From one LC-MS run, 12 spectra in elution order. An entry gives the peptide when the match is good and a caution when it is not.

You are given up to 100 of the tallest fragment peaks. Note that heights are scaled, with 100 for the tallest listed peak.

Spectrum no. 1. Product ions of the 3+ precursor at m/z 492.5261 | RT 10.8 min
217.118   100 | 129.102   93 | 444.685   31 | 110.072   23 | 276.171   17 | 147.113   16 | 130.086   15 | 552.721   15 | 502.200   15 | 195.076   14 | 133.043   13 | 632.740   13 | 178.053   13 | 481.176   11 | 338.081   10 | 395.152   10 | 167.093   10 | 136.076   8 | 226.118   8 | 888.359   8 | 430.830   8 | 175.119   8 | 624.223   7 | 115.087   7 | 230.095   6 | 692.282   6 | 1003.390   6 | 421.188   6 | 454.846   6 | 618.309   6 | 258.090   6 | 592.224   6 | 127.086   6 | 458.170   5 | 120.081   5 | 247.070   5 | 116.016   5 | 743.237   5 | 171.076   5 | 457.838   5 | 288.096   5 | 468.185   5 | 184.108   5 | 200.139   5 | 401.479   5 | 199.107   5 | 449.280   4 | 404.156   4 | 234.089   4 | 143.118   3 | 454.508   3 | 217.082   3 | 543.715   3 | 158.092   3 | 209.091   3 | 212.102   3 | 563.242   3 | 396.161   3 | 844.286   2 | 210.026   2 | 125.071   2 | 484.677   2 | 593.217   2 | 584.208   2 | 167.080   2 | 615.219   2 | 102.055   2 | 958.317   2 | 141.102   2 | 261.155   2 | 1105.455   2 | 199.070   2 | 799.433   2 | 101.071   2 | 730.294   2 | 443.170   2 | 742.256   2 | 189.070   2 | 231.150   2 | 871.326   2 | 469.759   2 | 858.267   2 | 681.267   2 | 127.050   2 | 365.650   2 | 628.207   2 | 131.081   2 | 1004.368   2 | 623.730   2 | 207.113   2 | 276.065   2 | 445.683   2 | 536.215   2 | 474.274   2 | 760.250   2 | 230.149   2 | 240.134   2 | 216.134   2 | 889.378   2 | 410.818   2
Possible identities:
1. NPC[Carbamidomethyl]TDGTH[Carbamidomethyl]DC[Carbamidomethyl]NK, 85%
Fragment annotation:
  147.113 y1
  261.155 y2
  131.081 y2++
  421.188 y3
  536.215 y4
  730.294 y5
  365.650 y5++
  888.359 y7
  444.685 y7++
  1003.390 y8
  502.200 y8++
  552.721 y9++
  632.740 y10++
  681.267 y11++
  212.102 b2
  129.102 y1-H2O
  130.086 y1-NH3
  404.156 y3-NH3
  871.326 y7-NH3
  543.715 y9-H2O++
  623.730 y10-H2O++
  624.223 y10-NH3++
  195.076 b2-NH3
  628.207 b6-NH3
  184.108 a2
  468.185 int DGTH[Carbamidomethyl]
  110.072 imm(H)
  133.043 imm(C(cam))

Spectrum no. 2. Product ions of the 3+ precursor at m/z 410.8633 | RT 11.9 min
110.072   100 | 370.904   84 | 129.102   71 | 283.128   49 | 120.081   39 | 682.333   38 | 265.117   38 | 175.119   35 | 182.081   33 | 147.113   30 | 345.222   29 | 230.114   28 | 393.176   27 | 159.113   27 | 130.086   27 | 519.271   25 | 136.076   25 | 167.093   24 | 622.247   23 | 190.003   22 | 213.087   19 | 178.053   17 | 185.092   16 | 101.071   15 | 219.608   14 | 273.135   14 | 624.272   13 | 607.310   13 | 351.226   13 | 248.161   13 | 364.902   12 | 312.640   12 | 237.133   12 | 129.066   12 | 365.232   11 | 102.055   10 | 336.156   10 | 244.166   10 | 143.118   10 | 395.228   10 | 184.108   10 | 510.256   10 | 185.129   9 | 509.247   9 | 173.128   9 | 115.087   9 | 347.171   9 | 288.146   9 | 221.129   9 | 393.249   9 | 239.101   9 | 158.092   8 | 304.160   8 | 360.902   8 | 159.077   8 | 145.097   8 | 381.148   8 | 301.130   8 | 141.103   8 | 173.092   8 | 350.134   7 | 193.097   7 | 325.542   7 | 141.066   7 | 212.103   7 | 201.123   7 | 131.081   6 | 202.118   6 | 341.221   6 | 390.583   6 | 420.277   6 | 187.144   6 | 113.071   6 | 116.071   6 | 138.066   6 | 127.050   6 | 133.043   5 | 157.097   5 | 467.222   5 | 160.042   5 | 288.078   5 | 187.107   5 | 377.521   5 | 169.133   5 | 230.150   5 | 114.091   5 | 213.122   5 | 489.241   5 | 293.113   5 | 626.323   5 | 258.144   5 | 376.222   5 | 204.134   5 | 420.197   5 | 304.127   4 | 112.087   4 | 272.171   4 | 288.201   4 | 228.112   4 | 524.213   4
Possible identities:
1. DKH[Carbamidomethyl]ADPDFTK, 50%
2. D[Carbamidomethyl]KHADPDFTK, 15%
3. [Carbamidomethyl]-DKHADPDFTK, 10%
Localization is not certain.
Fragment annotation (best match):
  147.113 y1
  248.161 y2
  395.228 y3
  510.256 y4
  607.310 y5
  304.160 y5++
  219.608 b3++
  509.247 b4
  624.272 b5
  312.640 b5++
  129.102 y1-H2O
  130.086 y1-NH3
  230.150 y2-H2O
  116.071 y2-NH3++
  420.197 b3-H2O
  304.127 b5-NH3++
  110.072 imm(H)
  120.081 imm(F)

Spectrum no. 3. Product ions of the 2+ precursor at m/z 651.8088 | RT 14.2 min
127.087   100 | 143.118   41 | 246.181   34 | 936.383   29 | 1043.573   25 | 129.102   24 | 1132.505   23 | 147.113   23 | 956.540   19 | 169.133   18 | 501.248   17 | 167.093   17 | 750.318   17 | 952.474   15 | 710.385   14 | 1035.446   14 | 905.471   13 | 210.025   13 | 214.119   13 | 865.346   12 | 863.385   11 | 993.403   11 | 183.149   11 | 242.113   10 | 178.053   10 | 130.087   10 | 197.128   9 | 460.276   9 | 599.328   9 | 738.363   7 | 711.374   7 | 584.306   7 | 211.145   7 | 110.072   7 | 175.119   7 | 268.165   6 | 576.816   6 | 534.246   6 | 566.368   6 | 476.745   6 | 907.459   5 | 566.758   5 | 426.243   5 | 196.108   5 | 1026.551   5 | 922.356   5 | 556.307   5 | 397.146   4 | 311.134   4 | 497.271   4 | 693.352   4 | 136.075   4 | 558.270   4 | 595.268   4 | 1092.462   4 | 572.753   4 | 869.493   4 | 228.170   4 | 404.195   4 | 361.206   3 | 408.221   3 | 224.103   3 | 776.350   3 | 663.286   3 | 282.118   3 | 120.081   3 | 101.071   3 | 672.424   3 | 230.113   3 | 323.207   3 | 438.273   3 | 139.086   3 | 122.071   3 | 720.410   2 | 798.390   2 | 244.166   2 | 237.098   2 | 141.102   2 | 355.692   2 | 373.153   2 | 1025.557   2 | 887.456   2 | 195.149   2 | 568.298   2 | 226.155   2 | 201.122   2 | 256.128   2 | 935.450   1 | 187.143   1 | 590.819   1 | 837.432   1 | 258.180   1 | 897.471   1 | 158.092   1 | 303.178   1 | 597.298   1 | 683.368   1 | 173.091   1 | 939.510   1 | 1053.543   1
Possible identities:
1. [Carbamidomethyl]-LPVADSEAC[Carbamidomethyl]QR, 85%
Fragment annotation:
  175.119 y1
  303.178 y2
  534.246 y4
  663.286 y5
  750.318 y6
  865.346 y7
  936.383 y8
  1035.446 y9
  1132.505 y10
  566.758 y10++
  268.165 b2
  438.273 b4
  158.092 y1-NH3
  143.118 a1
  101.071 imm(Q)

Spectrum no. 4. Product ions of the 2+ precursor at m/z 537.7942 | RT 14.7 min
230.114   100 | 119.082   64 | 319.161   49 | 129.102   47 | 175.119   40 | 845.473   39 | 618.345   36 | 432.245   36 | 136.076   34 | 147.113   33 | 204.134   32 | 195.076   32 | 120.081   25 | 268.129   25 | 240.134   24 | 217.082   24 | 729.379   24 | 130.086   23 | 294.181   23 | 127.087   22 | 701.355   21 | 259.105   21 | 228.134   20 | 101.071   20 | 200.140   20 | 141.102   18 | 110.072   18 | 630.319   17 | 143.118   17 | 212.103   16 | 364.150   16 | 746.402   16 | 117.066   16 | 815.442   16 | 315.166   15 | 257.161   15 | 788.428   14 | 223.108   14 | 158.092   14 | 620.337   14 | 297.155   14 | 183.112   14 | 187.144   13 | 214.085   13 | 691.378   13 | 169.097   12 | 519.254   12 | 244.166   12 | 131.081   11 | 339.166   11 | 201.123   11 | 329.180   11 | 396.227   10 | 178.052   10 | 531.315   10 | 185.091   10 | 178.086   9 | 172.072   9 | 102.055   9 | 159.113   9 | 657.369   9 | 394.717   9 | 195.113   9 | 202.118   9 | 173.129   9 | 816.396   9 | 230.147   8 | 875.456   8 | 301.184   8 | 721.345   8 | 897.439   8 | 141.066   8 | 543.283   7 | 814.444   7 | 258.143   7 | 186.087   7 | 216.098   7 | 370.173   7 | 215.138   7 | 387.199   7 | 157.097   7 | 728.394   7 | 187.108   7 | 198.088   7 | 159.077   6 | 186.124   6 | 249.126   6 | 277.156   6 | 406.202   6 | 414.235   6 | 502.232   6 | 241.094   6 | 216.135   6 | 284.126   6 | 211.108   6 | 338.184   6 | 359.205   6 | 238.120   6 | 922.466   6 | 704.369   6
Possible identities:
1. TQVQSVID[Carbamidomethyl]K, 75%
Fragment annotation:
  147.113 y1
  319.161 y2
  432.245 y3
  531.315 y4
  618.345 y5
  746.402 y6
  845.473 y7
  230.114 b2
  329.180 b3
  129.102 y1-H2O
  130.086 y1-NH3
  414.235 y3-H2O
  728.394 y6-H2O
  729.379 y6-NH3
  212.103 b2-H2O
  202.118 a2
  301.184 a3
  297.155 int VQS-H2O
  315.166 int VQS
  101.071 imm(Q)

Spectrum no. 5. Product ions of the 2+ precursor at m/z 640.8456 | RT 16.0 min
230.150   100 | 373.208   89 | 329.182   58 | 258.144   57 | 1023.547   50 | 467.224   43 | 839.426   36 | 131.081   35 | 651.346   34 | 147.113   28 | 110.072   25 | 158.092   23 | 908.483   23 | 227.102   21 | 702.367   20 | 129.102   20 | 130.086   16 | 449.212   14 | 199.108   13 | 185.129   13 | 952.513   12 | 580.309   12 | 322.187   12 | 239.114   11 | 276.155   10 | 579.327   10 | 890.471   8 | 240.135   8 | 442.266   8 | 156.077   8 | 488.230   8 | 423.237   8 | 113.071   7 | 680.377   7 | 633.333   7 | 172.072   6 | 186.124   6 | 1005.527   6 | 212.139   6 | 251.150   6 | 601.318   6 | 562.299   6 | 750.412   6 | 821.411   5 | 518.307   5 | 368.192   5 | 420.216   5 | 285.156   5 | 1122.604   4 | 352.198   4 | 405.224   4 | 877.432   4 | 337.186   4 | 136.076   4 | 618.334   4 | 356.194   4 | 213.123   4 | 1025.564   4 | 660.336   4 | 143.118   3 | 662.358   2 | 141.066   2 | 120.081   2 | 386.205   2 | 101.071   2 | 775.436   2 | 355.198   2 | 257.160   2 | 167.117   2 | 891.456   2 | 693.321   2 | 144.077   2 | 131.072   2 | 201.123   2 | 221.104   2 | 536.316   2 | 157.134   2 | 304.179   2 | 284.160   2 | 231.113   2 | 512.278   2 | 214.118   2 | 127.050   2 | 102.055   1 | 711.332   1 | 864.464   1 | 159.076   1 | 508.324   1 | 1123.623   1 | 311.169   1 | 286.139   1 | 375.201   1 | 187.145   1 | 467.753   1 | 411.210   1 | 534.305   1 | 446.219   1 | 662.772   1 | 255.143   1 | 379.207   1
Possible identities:
1. [Carbamidomethyl]-TVAIHTLDPEK, 85%
Fragment annotation:
  147.113 y1
  276.155 y2
  373.208 y3
  488.230 y4
  601.318 y5
  702.367 y6
  839.426 y7
  420.216 y7++
  952.513 y8
  1023.547 y9
  512.278 y9++
  1122.604 y10
  159.076 b1
  258.144 b2
  329.182 b3
  442.266 b4
  579.327 b5
  680.377 b6
  908.483 b8
  1005.527 b9
  129.102 y1-H2O
  130.086 y1-NH3
  355.198 y3-H2O
  821.411 y7-H2O
  411.210 y7-H2O++
  467.753 y8-H2O++
  240.135 b2-H2O
  311.169 b3-H2O
  662.358 b6-H2O
  890.471 b8-H2O
  131.081 a1
  230.150 a2
  157.134 int AI-CO
  185.129 int AI
  199.108 int PE-CO
  221.104 int HT-H2O
  227.102 int PE
  239.114 int HT
  251.150 int IH
  322.187 int AIH
  352.198 int IHT
  423.237 int AIHT
  467.224 int HTLD
  102.055 imm(E)
  110.072 imm(H)

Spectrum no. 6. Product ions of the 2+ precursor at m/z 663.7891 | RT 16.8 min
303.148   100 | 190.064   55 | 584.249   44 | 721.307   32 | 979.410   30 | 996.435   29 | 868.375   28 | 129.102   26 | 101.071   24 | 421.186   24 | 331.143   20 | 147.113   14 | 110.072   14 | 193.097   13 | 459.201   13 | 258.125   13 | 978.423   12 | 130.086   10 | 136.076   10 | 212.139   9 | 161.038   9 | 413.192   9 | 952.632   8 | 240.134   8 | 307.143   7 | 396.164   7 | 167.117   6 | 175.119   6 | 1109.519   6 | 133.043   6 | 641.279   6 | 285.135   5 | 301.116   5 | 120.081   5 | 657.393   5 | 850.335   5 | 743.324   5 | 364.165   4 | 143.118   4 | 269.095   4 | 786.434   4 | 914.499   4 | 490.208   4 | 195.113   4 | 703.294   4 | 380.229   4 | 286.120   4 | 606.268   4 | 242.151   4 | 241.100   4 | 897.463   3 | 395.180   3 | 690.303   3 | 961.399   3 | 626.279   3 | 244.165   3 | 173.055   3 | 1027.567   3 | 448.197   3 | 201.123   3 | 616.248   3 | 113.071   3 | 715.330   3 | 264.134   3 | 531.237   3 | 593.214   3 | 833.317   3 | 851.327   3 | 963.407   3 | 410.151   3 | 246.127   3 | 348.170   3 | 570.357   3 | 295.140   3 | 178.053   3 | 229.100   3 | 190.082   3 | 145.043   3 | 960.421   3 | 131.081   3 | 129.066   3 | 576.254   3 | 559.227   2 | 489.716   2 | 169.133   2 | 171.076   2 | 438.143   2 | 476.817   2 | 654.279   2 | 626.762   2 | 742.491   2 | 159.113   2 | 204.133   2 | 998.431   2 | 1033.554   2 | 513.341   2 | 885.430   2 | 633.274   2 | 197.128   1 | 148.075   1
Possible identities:
1. [Carbamidomethyl]-C[Carbamidomethyl]IQFHYGGC[Carbamidomethyl]K, 75%
Fragment annotation:
  147.113 y1
  307.143 y2
  364.165 y3
  421.186 y4
  584.249 y5
  721.307 y6
  868.375 y7
  996.435 y8
  1109.519 y9
  331.143 b2
  459.201 b3
  606.268 b4
  743.324 b5
  963.407 b7
  129.102 y1-H2O
  130.086 y1-NH3
  979.410 y8-NH3
  490.208 y8-NH3++
  190.064 a1
  303.148 a2
  715.330 a5
  242.151 int IQ
  285.135 int FH
  413.192 int QFH
  438.143 int YGGC[Carbamidomethyl]
  448.197 int FHY
  576.254 int QFHY
  101.071 imm(Q)
  110.072 imm(H)
  120.081 imm(F)
  133.043 imm(C(cam))
  136.076 imm(Y)

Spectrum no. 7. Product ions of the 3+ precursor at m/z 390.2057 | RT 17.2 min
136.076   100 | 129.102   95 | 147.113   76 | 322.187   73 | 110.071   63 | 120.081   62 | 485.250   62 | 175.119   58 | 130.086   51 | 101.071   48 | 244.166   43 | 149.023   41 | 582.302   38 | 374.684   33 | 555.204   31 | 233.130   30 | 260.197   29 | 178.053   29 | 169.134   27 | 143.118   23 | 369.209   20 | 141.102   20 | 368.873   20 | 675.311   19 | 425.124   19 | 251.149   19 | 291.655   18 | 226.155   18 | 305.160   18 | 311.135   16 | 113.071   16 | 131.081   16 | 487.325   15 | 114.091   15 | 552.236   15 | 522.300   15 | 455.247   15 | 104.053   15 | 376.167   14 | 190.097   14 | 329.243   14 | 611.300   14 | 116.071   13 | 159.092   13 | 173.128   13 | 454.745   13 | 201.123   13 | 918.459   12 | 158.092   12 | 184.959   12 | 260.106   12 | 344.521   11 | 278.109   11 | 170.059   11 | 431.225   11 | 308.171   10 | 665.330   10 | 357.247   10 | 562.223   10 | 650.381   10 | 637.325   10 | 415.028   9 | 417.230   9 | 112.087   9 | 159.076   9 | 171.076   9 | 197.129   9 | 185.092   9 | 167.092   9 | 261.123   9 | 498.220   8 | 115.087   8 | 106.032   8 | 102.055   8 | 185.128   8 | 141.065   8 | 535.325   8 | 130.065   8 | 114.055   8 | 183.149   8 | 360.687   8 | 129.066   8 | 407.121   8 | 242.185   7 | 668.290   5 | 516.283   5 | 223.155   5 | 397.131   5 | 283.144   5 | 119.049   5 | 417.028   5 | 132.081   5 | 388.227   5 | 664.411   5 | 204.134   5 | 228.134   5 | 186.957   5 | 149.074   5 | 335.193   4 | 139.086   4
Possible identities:
1. M[Oxidation]IDELH[Carbamidomethyl]LPK, 65%
Fragment annotation:
  147.113 y1
  244.166 y2
  357.247 y3
  664.411 y5
  454.745 y7++
  261.123 b2
  129.102 y1-H2O
  130.086 y1-NH3
  226.155 y2-H2O
  388.227 y6-H2O++
  197.129 b2-CH4SO
  233.130 a2
  368.873 parent-CH4SO+++
  102.055 imm(E)
  104.053 imm(M)
  110.071 imm(H)
  369.209 parent-CH4SO+++ M+1
  455.247 y7++ M+1

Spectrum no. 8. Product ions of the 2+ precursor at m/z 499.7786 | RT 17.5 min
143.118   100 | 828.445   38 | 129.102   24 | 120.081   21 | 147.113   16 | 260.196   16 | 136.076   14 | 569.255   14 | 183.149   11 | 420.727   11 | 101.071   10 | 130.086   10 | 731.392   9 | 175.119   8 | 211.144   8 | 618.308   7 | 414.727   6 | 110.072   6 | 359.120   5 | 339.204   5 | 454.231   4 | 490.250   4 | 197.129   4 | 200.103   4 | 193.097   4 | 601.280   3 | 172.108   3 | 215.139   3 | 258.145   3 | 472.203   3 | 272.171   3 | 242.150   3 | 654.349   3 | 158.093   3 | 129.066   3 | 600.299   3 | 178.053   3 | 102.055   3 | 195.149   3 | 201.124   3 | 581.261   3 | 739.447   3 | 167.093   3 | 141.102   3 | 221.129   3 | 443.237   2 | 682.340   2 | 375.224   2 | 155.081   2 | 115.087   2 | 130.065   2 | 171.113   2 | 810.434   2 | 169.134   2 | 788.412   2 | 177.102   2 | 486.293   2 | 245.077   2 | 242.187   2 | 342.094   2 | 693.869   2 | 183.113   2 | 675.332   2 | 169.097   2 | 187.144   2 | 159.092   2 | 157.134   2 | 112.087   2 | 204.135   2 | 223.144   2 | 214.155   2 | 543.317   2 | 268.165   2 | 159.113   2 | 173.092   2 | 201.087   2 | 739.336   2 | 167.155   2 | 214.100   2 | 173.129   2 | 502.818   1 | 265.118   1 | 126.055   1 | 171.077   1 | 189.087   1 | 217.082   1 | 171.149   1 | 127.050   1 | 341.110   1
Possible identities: no peptide assigned

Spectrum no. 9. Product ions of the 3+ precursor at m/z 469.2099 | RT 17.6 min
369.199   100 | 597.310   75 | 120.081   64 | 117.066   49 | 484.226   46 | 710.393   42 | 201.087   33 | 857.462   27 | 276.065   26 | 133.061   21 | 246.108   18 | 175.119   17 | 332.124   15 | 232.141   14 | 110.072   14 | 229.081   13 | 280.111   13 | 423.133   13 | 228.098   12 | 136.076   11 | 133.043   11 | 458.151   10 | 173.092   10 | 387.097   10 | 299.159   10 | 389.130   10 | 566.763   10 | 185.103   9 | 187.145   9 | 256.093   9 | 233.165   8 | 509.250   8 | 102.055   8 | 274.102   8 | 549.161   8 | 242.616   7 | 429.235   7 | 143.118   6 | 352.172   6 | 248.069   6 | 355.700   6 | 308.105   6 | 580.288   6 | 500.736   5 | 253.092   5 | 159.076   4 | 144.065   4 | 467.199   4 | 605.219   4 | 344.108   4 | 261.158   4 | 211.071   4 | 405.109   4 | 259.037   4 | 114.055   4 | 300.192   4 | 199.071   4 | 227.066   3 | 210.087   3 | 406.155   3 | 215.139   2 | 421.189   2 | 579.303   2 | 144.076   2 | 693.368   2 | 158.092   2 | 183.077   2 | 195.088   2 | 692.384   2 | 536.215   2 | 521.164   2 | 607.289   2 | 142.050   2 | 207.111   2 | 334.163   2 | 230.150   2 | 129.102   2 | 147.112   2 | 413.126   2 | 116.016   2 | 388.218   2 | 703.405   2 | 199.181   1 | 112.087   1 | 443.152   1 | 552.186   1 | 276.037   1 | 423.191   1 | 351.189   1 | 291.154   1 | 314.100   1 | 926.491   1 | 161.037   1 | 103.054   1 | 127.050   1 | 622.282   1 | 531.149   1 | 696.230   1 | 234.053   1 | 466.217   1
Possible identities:
1. [Carbamidomethyl]-SEDC[Carbamidomethyl]FILDHGR, 75%
Fragment annotation:
  175.119 y1
  232.141 y2
  369.199 y3
  185.103 y3++
  484.226 y4
  242.616 y4++
  597.310 y5
  299.159 y5++
  710.393 y6
  355.700 y6++
  857.462 y7
  429.235 y7++
  509.250 y8++
  566.763 y9++
  421.189 y10+++
  274.102 b2
  389.130 b3
  549.161 b4
  696.230 b5
  158.092 y1-NH3
  351.189 y3-H2O
  352.172 y3-NH3
  466.217 y4-H2O
  467.199 y4-NH3
  579.303 y5-H2O
  580.288 y5-NH3
  692.384 y6-H2O
  693.368 y6-NH3
  500.736 y8-NH3++
  622.282 y10-H2O++
  256.093 b2-H2O
  531.149 b4-H2O
  117.066 a1
  246.108 a2
  521.164 a4
  195.088 int HG
  233.165 int FI-CO
  248.069 int DC[Carbamidomethyl]-CO
  253.092 int DH
  261.158 int FI
  276.065 int DC[Carbamidomethyl]
  280.111 int C[Carbamidomethyl]F-CO
  308.105 int C[Carbamidomethyl]F
  387.097 int EDC[Carbamidomethyl]-H2O
  405.109 int EDC[Carbamidomethyl]
  423.133 int DC[Carbamidomethyl]F
  536.215 int DC[Carbamidomethyl]FI
  102.055 imm(E)
  110.072 imm(H)
  112.087 imm(R-NH3)
  120.081 imm(F)
  133.043 imm(C(cam))

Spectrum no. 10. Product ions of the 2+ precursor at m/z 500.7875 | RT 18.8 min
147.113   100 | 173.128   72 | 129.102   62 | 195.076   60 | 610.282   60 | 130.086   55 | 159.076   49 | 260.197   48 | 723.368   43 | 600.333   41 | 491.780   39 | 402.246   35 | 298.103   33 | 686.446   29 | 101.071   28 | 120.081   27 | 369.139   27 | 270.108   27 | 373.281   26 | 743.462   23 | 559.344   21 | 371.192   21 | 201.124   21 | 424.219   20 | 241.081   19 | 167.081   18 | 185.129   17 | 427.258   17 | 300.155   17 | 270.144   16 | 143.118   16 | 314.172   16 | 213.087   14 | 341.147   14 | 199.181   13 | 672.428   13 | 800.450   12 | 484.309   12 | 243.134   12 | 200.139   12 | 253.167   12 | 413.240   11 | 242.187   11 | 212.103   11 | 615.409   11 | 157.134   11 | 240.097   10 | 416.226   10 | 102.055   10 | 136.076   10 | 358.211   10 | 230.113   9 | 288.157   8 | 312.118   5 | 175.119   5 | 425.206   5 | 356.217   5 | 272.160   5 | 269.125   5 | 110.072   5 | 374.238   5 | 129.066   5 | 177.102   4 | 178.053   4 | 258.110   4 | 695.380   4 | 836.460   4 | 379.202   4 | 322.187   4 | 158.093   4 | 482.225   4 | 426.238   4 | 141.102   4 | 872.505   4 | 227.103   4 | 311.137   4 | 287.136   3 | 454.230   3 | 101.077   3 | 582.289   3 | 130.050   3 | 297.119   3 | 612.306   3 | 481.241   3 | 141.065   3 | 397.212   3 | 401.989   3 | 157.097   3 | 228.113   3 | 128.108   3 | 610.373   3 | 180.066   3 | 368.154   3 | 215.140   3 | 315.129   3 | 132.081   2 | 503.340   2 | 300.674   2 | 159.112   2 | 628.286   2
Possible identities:
1. QEALE[Carbamidomethyl]LIK, 70%
Fragment annotation:
  147.113 y1
  260.197 y2
  373.281 y3
  559.344 y4
  672.428 y5
  743.462 y6
  872.505 y7
  258.110 b2
  129.102 y1-H2O
  130.086 y1-NH3
  242.187 y2-H2O
  240.097 b2-H2O
  241.081 b2-NH3
  311.137 b3-H2O
  312.118 b3-NH3
  424.219 b4-H2O
  425.206 b4-NH3
  610.282 b5-H2O
  723.368 b6-H2O
  101.071 a1
  230.113 a2
  491.780 parent-H2O++
  314.172 int EAL
  371.192 int ALE[Carbamidomethyl]
  413.240 int LE[Carbamidomethyl]L
  102.055 imm(E)

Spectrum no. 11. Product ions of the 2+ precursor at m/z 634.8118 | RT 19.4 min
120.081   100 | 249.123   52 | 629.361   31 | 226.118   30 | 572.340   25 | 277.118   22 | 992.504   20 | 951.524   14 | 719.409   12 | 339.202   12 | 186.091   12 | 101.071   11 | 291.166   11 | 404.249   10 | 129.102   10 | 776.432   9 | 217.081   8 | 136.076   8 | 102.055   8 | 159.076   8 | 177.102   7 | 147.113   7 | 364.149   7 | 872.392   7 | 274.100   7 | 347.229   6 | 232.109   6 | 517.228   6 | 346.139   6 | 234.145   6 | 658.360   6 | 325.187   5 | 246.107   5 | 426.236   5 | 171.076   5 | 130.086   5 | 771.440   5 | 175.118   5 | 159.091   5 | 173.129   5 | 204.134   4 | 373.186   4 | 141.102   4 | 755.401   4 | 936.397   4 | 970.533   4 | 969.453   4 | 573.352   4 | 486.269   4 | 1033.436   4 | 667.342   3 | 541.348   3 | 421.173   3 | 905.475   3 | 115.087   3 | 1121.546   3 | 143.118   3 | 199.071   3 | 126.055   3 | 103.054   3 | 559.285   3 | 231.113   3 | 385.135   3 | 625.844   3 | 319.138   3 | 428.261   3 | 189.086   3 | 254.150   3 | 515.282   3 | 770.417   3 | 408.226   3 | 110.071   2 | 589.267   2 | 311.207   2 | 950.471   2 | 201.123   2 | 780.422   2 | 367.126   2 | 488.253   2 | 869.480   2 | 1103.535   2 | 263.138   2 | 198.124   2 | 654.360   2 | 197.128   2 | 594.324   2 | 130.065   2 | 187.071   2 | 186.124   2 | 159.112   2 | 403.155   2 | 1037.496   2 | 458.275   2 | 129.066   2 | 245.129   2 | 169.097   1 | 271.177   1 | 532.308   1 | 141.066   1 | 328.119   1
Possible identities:
1. FESE[Carbamidomethyl]FPQISK, 45%
Fragment annotation:
  147.113 y1
  234.145 y2
  347.229 y3
  572.340 y5
  719.409 y6
  905.475 y7
  992.504 y8
  1121.546 y9
  277.118 b2
  364.149 b3
  129.102 y1-H2O
  130.086 y1-NH3
  1103.535 y9-H2O
  346.139 b3-H2O
  249.123 a2
  173.129 int IS-CO
  189.086 int ES-CO
  198.124 int PQ-CO
  199.071 int ES-H2O
  201.123 int IS
  217.081 int ES
  226.118 int PQ
  245.129 int FP
  339.202 int PQI
  373.186 int FPQ
  421.173 int SE[Carbamidomethyl]F
  426.236 int PQIS
  486.269 int FPQI
  101.071 imm(Q)
  102.055 imm(E)
  120.081 imm(F)

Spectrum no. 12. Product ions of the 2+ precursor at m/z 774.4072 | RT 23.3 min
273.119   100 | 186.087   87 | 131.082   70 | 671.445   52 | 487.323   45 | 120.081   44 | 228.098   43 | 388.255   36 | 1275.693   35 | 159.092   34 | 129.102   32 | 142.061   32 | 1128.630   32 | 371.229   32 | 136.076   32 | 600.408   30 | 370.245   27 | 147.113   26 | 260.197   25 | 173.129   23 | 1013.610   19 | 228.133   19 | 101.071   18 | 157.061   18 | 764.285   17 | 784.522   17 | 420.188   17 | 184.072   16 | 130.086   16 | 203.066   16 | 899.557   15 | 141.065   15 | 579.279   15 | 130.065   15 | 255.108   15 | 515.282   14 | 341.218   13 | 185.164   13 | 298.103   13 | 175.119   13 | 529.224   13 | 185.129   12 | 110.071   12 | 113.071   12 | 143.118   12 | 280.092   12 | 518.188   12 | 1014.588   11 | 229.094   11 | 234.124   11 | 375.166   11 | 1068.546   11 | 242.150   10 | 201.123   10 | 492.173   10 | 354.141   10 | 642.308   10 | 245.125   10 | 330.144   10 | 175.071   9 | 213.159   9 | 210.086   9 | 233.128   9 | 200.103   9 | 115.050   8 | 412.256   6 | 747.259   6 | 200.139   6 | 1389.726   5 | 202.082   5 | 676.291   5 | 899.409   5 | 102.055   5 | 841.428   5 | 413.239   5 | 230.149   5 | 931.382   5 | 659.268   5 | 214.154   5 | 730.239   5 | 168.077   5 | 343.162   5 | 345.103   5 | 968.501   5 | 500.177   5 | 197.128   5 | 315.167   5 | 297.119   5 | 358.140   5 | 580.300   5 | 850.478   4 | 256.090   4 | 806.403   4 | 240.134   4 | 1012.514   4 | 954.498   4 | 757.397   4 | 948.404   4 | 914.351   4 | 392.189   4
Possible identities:
1. [Carbamidomethyl]-TNFDNDIALVQLK, 65%
Fragment annotation:
  147.113 y1
  260.197 y2
  388.255 y3
  487.323 y4
  600.408 y5
  671.445 y6
  784.522 y7
  899.557 y8
  1128.630 y10
  1275.693 y11
  1389.726 y12
  273.119 b2
  420.188 b3
  764.285 b6
  948.404 b8
  129.102 y1-H2O
  130.086 y1-NH3
  370.245 y3-H2O
  371.229 y3-NH3
  255.108 b2-H2O
  256.090 b2-NH3
  518.188 b4-NH3
  747.259 b6-NH3
  931.382 b8-NH3
  131.082 a1
  245.125 a2
  392.189 a3
  185.129 int IA
  185.164 int LV-CO
  200.139 int VQ-CO
  213.159 int LV
  214.154 int QL-CO
  228.133 int VQ
  242.150 int QL
  341.218 int LVQ
  343.162 int NDI
  345.103 int DND
  412.256 int ALVQ
  413.239 int DIAL
  492.173 int FDND
  101.071 imm(Q)
  120.081 imm(F)

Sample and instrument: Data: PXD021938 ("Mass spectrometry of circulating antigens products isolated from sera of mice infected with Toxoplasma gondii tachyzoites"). Conditions of this sample: organism: Mus musculus infected with Toxoplasma gondii; material: serum; treatment: infection with T. gondii RH tachyzoites; time: 60 h post-infection; extract: immunoprecipitation with anti-ESA mouse serum, SDS-PAGE. Proteolysis: trypsin. Note that the instrument was Q Exactive HF.